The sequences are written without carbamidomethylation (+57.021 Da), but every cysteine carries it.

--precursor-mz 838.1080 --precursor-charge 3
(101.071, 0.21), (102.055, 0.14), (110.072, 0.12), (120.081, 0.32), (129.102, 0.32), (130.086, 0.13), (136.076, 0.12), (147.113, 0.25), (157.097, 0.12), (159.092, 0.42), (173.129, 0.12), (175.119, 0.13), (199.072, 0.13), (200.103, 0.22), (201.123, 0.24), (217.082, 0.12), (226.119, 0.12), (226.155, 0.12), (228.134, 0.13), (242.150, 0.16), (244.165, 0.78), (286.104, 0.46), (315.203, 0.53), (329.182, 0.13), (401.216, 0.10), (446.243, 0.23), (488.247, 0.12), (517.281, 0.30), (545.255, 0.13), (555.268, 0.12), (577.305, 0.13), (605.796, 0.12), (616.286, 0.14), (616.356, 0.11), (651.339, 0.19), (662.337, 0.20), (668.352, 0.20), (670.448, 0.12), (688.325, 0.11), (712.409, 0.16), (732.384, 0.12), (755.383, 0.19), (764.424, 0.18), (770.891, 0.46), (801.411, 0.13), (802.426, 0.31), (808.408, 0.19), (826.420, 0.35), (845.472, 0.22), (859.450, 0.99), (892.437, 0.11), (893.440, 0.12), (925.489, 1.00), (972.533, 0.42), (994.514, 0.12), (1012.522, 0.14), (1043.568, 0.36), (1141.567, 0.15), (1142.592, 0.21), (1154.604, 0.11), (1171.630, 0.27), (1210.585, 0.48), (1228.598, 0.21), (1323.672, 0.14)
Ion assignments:
* 101.071 = imm. Q
* 102.055 = imm. E
* 110.072 = imm. H
* 120.081 = imm. F
* 129.102 = a1
* 130.086 = y1-NH3
* 147.113 = y1
* 157.097 = b1
* 159.092 = imm. W
* 173.129 = LS-CO internal
* 199.072 = SE-H2O internal
* 200.103 = QA internal
* 201.123 = LS internal
* 217.082 = SE internal
* 226.155 = y2-H2O
* 242.150 = IQ internal
* 244.165 = y2
* 315.203 = y3
* 329.182 = SIQ internal
* 446.243 = y4
* 517.281 = y5
* 555.268 = b4
* 605.796 = b11-H2O(2+)
* 662.337 = b12-H2O(2+)
* 668.352 = b5
* 755.383 = b6
* 770.891 = b14(2+)
* 802.426 = y7
* 808.408 = b7-H2O
* 826.420 = b7
* 859.450 = y8
* 925.489 = b8
* 972.533 = y9
* 994.514 = b9-H2O
* 1012.522 = b9
* 1043.568 = y10
* 1141.567 = b10
* 1154.604 = y11-NH3
* 1171.630 = y11
* 1210.585 = b11-H2O
* 1228.598 = b11
* 1323.672 = b12-H2O
Call: (carb)-LFNHLSAVSESIQALGWVAMAPK (99%)
Calculated monoisotopic mass: 2511.2944 Da | Mass error: +3.1 ppm | Matched intensity: 78% | Protein: Adenylyl cyclase-associated protein 1 (CAP1, Q01518) | Taxon: Homo sapiens | Stretches of unproven order: F2-H4, W17-V18

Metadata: Taxon: Homo sapiens. Recorded for this sample: material: cell line; strain: KURAMOCHI. Peptides were produced with trypsin as the protease. Fragmentation type: HCD.